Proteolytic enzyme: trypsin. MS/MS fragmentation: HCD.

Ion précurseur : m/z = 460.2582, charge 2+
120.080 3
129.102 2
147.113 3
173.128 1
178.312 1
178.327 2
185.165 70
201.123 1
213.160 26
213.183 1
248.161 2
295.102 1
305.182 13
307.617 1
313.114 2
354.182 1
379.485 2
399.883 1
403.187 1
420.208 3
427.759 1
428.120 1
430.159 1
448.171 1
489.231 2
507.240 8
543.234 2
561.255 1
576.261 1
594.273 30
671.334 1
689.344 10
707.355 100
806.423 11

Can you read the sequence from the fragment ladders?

The precursor sits at m/z 460.2582 with charge 2+, so the neutral mass is 918.502 Da.

y series (read from the C-terminus; start 19.018, water plus a proton):
y1 147.113: +128.095 = K
y2 248.161: +101.048 = T
y3 305.182: +57.021 = G
y4 420.208: +115.026 = D
y5 507.240: +87.032 = S
y6 594.273: +87.033 = S
y7 707.355: +113.082 = L/I
y8 806.423: +99.068 = V
Remainder from the last y ion to MH+: 113.09 = L/I

The match is the peptide LVLSSDGTK. Its calculated mass is 918.502 Da. Caveat: nothing in these steps tells L from I.

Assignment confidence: near certain, 99%
Matched peaks:
- 129.102: y1-H2O+
- 147.113: y1+
- 173.128: int(LS-CO)
- 185.165: a2+
- 201.123: int(LS)
- 213.160: b2+
- 248.161: y2+
- 305.182: y3+
- 354.182: y7++
- 420.208: y4+
- 489.231: y5-H2O+
- 507.240: y5+
- 576.261: y6-H2O+
- 594.273: y6+
- 689.344: y7-H2O+
- 707.355: y7+
- 806.423: y8+